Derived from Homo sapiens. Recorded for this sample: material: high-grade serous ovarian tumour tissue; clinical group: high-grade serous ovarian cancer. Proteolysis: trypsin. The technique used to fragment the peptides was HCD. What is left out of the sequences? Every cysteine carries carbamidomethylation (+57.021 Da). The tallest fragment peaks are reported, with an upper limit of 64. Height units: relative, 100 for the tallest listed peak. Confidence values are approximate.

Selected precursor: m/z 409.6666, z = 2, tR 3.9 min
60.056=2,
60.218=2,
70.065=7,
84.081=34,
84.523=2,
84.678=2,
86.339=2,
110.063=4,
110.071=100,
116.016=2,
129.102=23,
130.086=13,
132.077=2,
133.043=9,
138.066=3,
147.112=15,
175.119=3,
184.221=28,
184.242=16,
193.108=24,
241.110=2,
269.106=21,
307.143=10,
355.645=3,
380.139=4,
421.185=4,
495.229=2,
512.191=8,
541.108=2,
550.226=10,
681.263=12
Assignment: HMENCK (high, 99%)
Modifications: only the fixed ones
Chemical formula: C31H51N11O11S2
Calculated mass: 817.3211 Da
Error: -3.0 ppm
Measured neutral mass: 817.319 Da
Residues whose order the peaks leave open: none
Ions assigned: imm K-NH3 = 84.081 | imm H = 110.071 | y1-H2O = 129.102 | y1-NH3 = 130.086 | imm C(cam) = 133.043 | y1 = 147.112 | a2 = 241.110 | b2 = 269.106 | y2 = 307.143 | b3-H2O = 380.139 | y3 = 421.185 | b4 = 512.191 | y4 = 550.226 | y5 = 681.263